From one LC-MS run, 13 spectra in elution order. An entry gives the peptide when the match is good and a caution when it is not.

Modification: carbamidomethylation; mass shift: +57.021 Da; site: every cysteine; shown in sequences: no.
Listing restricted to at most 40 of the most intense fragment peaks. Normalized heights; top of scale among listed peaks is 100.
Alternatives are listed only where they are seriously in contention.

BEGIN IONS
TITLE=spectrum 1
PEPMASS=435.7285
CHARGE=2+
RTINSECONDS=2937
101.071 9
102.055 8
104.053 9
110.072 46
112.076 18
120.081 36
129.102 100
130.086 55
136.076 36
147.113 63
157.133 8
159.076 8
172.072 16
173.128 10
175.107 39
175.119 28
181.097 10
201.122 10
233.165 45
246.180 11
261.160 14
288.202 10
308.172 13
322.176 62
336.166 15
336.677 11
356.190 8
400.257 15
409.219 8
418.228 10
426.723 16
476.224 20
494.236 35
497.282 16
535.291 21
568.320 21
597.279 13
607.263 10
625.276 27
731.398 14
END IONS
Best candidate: [Formyl]-IGHTGMVK
Posterior probability: 0.90
Alternatives: none
Share of listed intensity explained: 51%
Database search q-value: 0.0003
Protein match: Ankyrin-1 (Ank1, Q02357)
Neutral mass: 869.442 Da
Residues whose order the peaks leave open: I1-G2, T4-G5
Fragment annotation:
104.053: immonium M
110.072: immonium H
129.102: y1-H2O
130.086: y1-NH3
147.113: y1
181.097: b2-H2O
246.180: y2
308.172: a3
336.166: b3
336.677: y6²⁺
426.723: p-H2O²⁺
476.224: b5-H2O
494.236: b5
535.291: y5
597.279: a6
607.263: b6-H2O
625.276: b6

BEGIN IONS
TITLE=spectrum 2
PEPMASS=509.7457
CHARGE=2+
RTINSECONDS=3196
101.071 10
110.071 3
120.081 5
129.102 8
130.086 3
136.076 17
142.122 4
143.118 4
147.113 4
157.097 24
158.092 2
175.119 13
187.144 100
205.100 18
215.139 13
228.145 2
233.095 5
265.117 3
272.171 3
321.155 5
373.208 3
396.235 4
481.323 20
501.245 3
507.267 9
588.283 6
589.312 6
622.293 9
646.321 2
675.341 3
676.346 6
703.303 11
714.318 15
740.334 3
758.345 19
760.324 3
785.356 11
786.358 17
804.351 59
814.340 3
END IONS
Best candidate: TITS[Formyl]SYYR
Posterior probability: 0.85
Alternatives: none
Share of listed intensity explained: 49%
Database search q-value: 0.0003
Neutral mass: 1017.477 Da
Residues whose order the peaks leave open: T1-I2, S4-S5
Fragment annotation:
136.076: immonium Y
158.092: y1-NH3
175.119: y1
187.144: a2
215.139: b2
321.155: y2-NH3
501.245: y3
703.303: y5
804.351: y6

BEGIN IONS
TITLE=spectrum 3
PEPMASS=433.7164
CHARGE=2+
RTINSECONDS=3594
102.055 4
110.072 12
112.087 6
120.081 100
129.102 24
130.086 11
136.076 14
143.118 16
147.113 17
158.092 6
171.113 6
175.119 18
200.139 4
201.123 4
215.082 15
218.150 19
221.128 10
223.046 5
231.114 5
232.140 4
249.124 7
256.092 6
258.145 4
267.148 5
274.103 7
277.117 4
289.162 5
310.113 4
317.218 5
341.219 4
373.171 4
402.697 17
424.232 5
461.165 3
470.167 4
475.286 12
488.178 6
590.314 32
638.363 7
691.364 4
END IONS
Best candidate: [Formyl]-TFDSAVAK
Posterior probability: 0.70
Alternatives: T[Formyl]FDSAVAK (0.15)
Same sequence; the site is what is uncertain.
Protein match: MICOS complex subunit Mic60 (Immt, Q8CAQ8)
Neutral mass: 865.418 Da
Fragment annotation for the leading candidate:
102.055: a1
120.081: immonium F
129.102: y1-H2O
130.086: y1-NH3
143.118: int(AV-CO)
147.113: y1
171.113: int(AV)
200.139: y2-H2O
201.123: y2-NH3
218.150: y2
249.124: a2
256.092: int(DSA-H2O)
258.145: int(SAV)
274.103: int(DSA)
277.117: b2
317.218: y3
373.171: int(DSAV)
461.165: b4-H2O
475.286: y5
590.314: y6

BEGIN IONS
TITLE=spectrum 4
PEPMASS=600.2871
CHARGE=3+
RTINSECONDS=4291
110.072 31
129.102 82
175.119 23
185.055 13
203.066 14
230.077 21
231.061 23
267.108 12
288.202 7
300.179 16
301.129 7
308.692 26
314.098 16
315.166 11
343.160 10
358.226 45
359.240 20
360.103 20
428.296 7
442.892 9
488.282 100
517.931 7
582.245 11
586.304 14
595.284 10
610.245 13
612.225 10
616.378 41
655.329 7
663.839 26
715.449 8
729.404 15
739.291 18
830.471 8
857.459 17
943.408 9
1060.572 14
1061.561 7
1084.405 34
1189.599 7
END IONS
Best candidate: [Formyl]-DDTLHETEDVKEAIR
Posterior probability: 0.45
Alternatives: DDT[Formyl]LHETEDVKEAIR (0.45)
Same sequence; the site is what is uncertain.
Protein match: Cytochrome b-c1 complex subunit 7 (Uqcrb, Q9D855)
Neutral mass: 1797.839 Da
Fragment annotation for the leading candidate:
110.072: immonium H
175.119: y1
231.061: a2
267.108: int(HE)
288.202: y2
300.179: y5-NH3²⁺
308.692: y5²⁺
358.226: y6²⁺
359.240: y3
360.103: b3
488.282: y4
586.304: y10-H2O²⁺
610.245: b5
616.378: y5
655.329: y11-NH3²⁺
663.839: y11²⁺
715.449: y6
739.291: b6
830.471: y7
1060.572: y9
1084.405: b9
1189.599: y10

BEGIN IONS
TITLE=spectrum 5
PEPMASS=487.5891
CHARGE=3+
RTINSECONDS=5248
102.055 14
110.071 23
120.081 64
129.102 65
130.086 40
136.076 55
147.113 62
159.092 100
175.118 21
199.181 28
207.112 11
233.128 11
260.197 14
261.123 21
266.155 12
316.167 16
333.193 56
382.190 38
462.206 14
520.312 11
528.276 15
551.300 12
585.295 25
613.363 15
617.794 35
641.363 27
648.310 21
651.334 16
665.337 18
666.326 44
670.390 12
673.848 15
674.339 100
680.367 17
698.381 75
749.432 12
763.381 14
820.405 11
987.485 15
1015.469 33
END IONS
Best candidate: ILREEGPS[Formyl]AFWK
Posterior probability: 0.90
Alternatives: none
Share of listed intensity explained: 74%
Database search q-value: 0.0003
Protein match: Electrogenic aspartate/glutamate antiporter SLC25A12, mitochondrial (Slc25a12, Q8BH59)
Neutral mass: 1459.745 Da
Residues whose order the peaks leave open: R3-E5, A9-F10
Fragment annotation:
102.055: immonium E
120.081: immonium F
129.102: y1-H2O
130.086: y1-NH3
147.113: y1
159.092: immonium W
199.181: a2
316.167: y2-NH3
333.193: y2
382.190: y6²⁺
528.276: int(LREE)
551.300: y4
613.363: a5
617.794: y10²⁺
641.363: b5
648.310: y5-H2O
665.337: y11-H2O²⁺
666.326: y5
670.390: a6
674.339: y11²⁺
680.367: b6-H2O
698.381: b6
763.381: y6
820.405: y7

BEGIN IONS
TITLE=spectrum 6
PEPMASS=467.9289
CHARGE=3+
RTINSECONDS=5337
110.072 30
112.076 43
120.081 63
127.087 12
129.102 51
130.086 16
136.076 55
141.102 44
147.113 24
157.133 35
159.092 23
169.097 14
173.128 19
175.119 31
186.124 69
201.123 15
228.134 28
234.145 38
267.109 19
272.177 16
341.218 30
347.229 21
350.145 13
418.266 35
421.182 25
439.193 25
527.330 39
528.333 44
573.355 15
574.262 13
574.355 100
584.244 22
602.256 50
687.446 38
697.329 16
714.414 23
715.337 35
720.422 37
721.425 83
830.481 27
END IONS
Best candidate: EHTAYLIK[Formyl]ALSK
Posterior probability: 0.90
Alternatives: none
Share of listed intensity explained: 49%
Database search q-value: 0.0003
Protein match: Cytochrome b-c1 complex subunit 1, mitochondrial (Uqcrc1, Q9CZ13)
Neutral mass: 1400.765 Da
Residues whose order the peaks leave open: E1-H2, T3-A4
Fragment annotation:
110.072: immonium H
129.102: y1-H2O
130.086: y1-NH3
136.076: immonium Y
147.113: y1
201.123: y4-NH3²⁺
228.134: int(K[Formyl]A)
234.145: y2
267.109: b2
341.218: int(IK[Formyl]A)
347.229: y3
350.145: b3-H2O
418.266: y4
421.182: b4-H2O
439.193: b4
574.262: a5
574.355: y5
584.244: b5-H2O
602.256: b5
697.329: b6-H2O
715.337: b6

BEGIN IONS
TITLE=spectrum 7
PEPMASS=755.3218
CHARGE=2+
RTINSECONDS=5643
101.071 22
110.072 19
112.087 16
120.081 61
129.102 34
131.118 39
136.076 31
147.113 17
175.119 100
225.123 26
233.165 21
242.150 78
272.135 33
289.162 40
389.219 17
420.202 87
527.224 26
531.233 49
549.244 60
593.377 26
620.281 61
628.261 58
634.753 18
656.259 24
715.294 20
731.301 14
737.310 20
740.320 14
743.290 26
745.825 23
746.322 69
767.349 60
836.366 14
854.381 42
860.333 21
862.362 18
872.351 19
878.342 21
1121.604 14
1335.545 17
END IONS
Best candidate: IQFNESFAEMNR with an aluminium ion in place of three protons (+23.958 Da); the site is not settled
Posterior probability: 0.90
Alternatives: none
Protein match: Cytochrome c oxidase subunit 4 isoform 1, mitochondrial (Cox4i1, P19783)
Neutral mass: 1508.629 Da
Fragment annotation:
101.071: immonium Q
112.087: immonium R-NH3
120.081: immonium F
175.119: y1
225.123: b2-NH3
242.150: b2
272.135: y2-NH3
289.162: y2
389.219: b3
420.202: y3
531.233: y4-H2O
549.244: y4
620.281: y5
628.261: a5
634.753: y10²⁺
656.259: b5
715.294: a6
743.290: b6
746.322: p-H2O²⁺
767.349: y6
836.366: y7-H2O
854.381: y7
872.351: b7-H2O

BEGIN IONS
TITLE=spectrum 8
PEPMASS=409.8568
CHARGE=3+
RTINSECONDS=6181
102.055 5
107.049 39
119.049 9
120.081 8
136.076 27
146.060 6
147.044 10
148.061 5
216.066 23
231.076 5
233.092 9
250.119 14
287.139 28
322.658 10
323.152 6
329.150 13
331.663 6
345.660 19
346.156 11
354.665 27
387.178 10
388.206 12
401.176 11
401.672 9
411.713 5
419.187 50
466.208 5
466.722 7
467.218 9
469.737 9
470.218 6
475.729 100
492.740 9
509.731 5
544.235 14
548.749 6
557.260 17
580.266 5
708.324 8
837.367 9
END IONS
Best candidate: NYLEQPAILE with a calcium ion in place of two protons (+37.947 Da); the site is not settled
Posterior probability: 0.40
Alternatives: none
Neutral mass: 1226.549 Da
Fragment annotation:
102.055: immonium E
136.076: immonium Y
250.119: a2
580.266: y5
708.324: y6
837.367: y7

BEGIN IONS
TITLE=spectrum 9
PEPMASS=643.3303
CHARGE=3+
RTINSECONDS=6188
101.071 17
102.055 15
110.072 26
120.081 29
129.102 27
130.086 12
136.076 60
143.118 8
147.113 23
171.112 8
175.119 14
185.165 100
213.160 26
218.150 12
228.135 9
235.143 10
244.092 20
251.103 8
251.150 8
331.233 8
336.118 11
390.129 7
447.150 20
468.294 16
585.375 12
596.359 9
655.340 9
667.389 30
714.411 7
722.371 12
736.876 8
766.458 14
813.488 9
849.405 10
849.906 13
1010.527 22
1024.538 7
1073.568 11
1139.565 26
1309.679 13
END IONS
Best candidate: LVQDYGLES[Formyl]EVAQHLAK
Posterior probability: 0.85
Alternatives: none
Share of listed intensity explained: 79%
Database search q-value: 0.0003
Protein match: Glycerol-3-phosphate dehydrogenase, mitochondrial (Gpd2, Q64521)
Neutral mass: 1926.969 Da
Residues whose order the peaks leave open: L1-V2, Q3-D4, G6-L7, S9-E10
Fragment annotation:
101.071: immonium Q
102.055: immonium E
110.072: immonium H
129.102: y1-H2O
130.086: y1-NH3
136.076: immonium Y
143.118: int(GL-CO)
147.113: y1
171.112: int(GL)
185.165: a2
213.160: b2
218.150: y2
228.135: int(VQ)
244.092: int(QD)
251.150: int(HL)
331.233: y3
336.118: int(DYG)
468.294: y4
596.359: y5
655.340: y12²⁺
667.389: y6
736.876: y13²⁺
766.458: y7
849.405: y15-H2O²⁺
849.906: y15-NH3²⁺
1010.527: y9
1139.565: y10
1309.679: y12

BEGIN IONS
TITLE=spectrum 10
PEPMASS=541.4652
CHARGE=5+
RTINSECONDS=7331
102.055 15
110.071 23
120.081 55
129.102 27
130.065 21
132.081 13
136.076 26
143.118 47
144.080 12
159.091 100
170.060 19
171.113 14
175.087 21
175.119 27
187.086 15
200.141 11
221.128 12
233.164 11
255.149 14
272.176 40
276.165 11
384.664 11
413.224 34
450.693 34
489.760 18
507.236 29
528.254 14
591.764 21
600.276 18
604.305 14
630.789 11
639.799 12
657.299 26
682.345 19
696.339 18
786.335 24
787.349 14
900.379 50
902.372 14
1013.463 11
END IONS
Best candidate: GIW[Oxidation]HNYDKTFLIWINEEDHTR
Posterior probability: 0.60
Alternatives: GIWH[Oxidation]NYDKTFLIWINEEDHTR (0.10)
Same sequence; the site is what is uncertain.
Neutral mass: 2702.290 Da
Fragment annotation for the leading candidate:
102.055: immonium E
110.071: immonium H
120.081: immonium F
136.076: immonium Y
143.118: a2
159.091: immonium W
171.113: b2
175.119: y1
276.165: y2
384.664: y6-H2O²⁺
413.224: y3
450.693: y7²⁺
507.236: y8²⁺
528.254: y4
591.764: y9-NH3²⁺
600.276: y9²⁺
630.789: b10-H2O²⁺
639.799: b10²⁺
657.299: y5
696.339: b11²⁺
786.335: y6
787.349: b6
900.379: y7
902.372: b7
1013.463: y8

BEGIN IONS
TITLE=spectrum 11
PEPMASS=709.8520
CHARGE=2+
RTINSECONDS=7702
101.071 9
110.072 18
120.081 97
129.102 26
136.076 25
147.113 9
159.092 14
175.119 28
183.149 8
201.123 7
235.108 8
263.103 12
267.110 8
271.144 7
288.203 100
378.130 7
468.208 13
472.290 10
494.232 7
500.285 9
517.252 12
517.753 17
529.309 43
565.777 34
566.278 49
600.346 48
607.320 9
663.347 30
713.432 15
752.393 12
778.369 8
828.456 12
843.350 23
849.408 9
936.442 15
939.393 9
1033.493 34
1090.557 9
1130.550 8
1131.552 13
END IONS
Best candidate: [Formyl]-LFPPSADYPDLR
Posterior probability: 0.85
Alternatives: none
Share of listed intensity explained: 52%
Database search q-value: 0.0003
Protein match: Creatine kinase S-type, mitochondrial (Ckmt2, Q6P8J7)
Neutral mass: 1417.689 Da
Residues whose order the peaks leave open: L1-F2, P9-D10
Fragment annotation:
120.081: immonium F
136.076: immonium Y
175.119: y1
271.144: b2-H2O
288.203: y2
468.208: int(PPSAD)
500.285: y4
517.252: y9²⁺
565.777: y10²⁺
663.347: y5
778.369: y6
849.408: y7
936.442: y8
1033.493: y9
1130.550: y10

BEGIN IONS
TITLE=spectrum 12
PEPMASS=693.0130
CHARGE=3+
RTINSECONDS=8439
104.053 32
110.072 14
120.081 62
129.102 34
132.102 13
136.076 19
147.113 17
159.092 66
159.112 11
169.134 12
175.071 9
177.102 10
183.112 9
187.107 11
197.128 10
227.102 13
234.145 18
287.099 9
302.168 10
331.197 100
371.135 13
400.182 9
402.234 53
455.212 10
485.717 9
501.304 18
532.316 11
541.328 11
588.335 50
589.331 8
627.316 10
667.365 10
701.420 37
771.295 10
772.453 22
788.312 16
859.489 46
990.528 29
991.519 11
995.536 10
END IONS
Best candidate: DSWNS[Formyl]GIISVMSALSVAPSK
Posterior probability: 0.80
Alternatives: none
Neutral mass: 2076.017 Da
Fragment annotation:
104.053: immonium M
129.102: y1-H2O
147.113: y1
159.092: immonium W
159.112: int(SV-CO)
175.071: a2
187.107: int(SV)
234.145: y2
287.099: int(NS[Formyl]G)
331.197: y3
371.135: b3-H2O
400.182: int(NS[Formyl]GI)
402.234: y4
501.304: y5
588.335: y6
701.420: y7
771.295: b7-NH3
772.453: y8
859.489: y9
990.528: y10

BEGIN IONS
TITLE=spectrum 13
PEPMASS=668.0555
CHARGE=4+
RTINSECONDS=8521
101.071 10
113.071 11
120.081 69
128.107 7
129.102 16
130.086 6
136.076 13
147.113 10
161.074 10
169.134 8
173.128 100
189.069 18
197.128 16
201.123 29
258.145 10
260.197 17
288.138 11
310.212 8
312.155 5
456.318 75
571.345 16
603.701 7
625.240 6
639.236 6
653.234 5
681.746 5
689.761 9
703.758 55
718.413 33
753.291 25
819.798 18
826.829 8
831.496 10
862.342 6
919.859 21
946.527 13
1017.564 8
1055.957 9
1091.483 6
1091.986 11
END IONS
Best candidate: TVGMVAGDEESYEVFADLFDPVIK + a calcium ion in place of two protons (+37.947 Da) (site open)
Posterior probability: 0.90
Alternatives: none
Protein match: Creatine kinase S-type, mitochondrial (Ckmt2, Q6P8J7)
Neutral mass: 2668.193 Da
Fragment annotation:
120.081: immonium F
129.102: y1-H2O
130.086: y1-NH3
136.076: immonium Y
147.113: y1
161.074: int(GM-CO)
169.134: int(PV-CO)
173.128: a2
189.069: int(GM)
197.128: int(PV)
201.123: b2
258.145: b3
260.197: y2
288.138: int(VGM)
310.212: int(PVI)
312.155: int(DPV)
456.318: y4
571.345: y5
718.413: y6
831.496: y7
946.527: y8
1017.564: y9
1055.957: y18²⁺
1091.483: y19²⁺
1091.986: y19²⁺+i

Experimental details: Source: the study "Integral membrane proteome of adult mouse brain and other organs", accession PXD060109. Taxon: Mus musculus. Label-free quantitative proteomics of integral membrane fractions from brain and other organs of adult wild-type mice, used to compare the abundance of calcium transport systems (PMCA, NCX, SERCA) across tissues. There is one run per tissue. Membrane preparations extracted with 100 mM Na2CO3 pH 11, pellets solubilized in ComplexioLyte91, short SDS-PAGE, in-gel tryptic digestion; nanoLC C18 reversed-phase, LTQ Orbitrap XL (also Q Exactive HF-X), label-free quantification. Peptides were generated by digestion with trypsin.